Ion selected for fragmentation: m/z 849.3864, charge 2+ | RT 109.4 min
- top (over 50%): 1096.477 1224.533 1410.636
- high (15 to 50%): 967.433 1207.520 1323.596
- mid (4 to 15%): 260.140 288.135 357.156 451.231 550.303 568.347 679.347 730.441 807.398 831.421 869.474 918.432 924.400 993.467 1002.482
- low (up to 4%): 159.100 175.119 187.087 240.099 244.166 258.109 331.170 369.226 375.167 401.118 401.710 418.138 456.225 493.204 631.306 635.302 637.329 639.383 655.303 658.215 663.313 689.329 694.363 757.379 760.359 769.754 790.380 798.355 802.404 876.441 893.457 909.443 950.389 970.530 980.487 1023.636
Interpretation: TWSVQEC[+57.0215]QEVFER
Estimated confidence: 99%
Formula: C73H108N20O25S
Theoretical neutral mass: 1696.7515 Da
Mass error: +4.0 ppm
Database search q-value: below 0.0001
Protein match: ThiF family protein (BN1205_095620, A0A125YS80)
Order taken from the database: T1-W2, F11-E12
Annotated peaks: [(175.119, "y1"), (240.099, "int QE-H2O"), (258.109, "int QE"), (260.140, "a2"), (288.135, "b2"), (357.156, "b3-H2O"), (375.167, "b3"), (418.138, "int QEC[+57.0215]"), (451.231, "y3"), (456.225, "b4-H2O"), (550.303, "y4"), (679.347, "y5"), (790.380, "y6-NH3"), (807.398, "y6"), (967.433, "y7"), (1096.477, "y8"), (1224.533, "y9"), (1323.596, "y10"), (1410.636, "y11")]

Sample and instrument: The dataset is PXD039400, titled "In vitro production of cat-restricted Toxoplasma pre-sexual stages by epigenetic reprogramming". The study's record names Homo sapiens and Toxoplasma gondii RH. The digest was prepared with trypsin. These spectra were measured on Q Exactive HF.